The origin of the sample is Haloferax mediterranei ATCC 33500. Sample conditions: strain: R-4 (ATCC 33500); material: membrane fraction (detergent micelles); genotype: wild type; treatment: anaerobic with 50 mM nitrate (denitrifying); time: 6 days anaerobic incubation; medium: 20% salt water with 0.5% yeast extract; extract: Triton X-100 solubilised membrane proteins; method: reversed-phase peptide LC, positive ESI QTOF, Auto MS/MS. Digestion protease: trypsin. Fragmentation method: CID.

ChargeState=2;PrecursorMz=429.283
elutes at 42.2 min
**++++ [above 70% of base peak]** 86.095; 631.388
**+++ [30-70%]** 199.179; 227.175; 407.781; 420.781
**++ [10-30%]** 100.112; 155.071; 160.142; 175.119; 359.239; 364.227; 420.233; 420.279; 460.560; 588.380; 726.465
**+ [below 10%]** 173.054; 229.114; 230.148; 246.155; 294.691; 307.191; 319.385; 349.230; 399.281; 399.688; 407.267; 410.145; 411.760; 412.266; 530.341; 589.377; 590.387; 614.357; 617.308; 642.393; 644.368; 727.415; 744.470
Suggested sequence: LLTK[+43.0058]LAR - 90%
Modified residues: carbamylation on K4
Calculated mass: 856.5494 Da
Matched intensity: 57%
Bond coverage: 6 of 6
Protein match: Short chain fatty acids transporter (atoE, I3R0K8)
Location: 95-101
Protein's organism: Haloferax mediterranei
Ion assignments: {"86.095": "imm L/I", "175.119": "y1+", "199.179": "a2+", "227.175": "b2+", "246.155": "y2+", "307.191": "y5-H2O++", "359.239": "y3+", "364.227": "y6-NH3++", "420.279": "p-H2O++", "530.341": "y4+", "614.357": "y5-NH3+", "631.388": "y5+", "726.465": "y6-H2O+", "744.470": "y6+"}